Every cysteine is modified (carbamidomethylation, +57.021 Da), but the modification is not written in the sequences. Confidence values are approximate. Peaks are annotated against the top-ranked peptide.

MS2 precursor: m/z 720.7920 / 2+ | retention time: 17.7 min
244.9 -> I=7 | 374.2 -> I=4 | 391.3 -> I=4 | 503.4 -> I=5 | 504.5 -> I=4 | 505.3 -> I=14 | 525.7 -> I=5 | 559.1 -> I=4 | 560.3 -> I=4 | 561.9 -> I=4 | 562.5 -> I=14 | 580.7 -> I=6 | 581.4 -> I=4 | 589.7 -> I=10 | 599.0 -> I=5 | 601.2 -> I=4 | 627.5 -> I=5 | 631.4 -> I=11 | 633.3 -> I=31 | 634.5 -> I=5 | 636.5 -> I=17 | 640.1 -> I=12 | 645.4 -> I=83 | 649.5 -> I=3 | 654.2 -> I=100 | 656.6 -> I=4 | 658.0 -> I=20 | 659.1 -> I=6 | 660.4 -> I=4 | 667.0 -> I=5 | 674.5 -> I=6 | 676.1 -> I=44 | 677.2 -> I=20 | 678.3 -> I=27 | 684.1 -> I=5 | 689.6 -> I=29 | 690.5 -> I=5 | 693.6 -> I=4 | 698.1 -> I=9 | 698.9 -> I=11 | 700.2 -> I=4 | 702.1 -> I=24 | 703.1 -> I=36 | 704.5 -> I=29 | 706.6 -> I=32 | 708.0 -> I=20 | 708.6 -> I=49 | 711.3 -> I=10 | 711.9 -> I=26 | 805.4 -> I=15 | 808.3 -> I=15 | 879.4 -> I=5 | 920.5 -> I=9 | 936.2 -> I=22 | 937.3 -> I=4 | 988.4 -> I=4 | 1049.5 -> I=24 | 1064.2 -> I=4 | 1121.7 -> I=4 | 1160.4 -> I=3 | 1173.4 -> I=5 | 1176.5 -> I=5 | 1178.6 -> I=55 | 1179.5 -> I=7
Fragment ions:
m/z 636.5: y5
m/z 808.3: y7 +GD
m/z 879.4: y8 +A
m/z 936.2: y9 +G
m/z 505.3: b6
m/z 562.5: b7 +G
m/z 633.3: b8 +A
m/z 805.4: b10 +GD
m/z 920.5: b11 +D
m/z 1049.5: b12 +E
m/z 1178.6: b13 +E
m/z 589.7: b13^2
m/z 654.2: b14^2 +E
m/z 374.2: y3-18
m/z 1160.4: b13-18
m/z 711.9: prec-18^2
m/z 634.5: b8+i
m/z 937.3: y9+i
m/z 1179.5: b13+i
Putative IDs:
1. K(+6.02)GQGGAGAGDDEEED (0.99)
Modified residues: a heavy SILAC label on K1; Calculated mass: 1439.5744 Da; Precursor error: -3.4 ppm; Share of listed intensity explained: 39%; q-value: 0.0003; Source protein: Small ribosomal subunit protein uS4 (Rps9, Q6ZWN5); Location: 180-194; Measured neutral mass: 1439.569 Da

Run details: This sample is of Mus musculus origin. The sample: strain: TtT/GF; material: cultured cells; silac mix: vehicle (light) and TGFβ (heavy); fraction: fraction 1. The proteins were cleaved with trypsin. Instrument for these spectra: LTQ Orbitrap. Fragment tolerance: 0.5 m/z.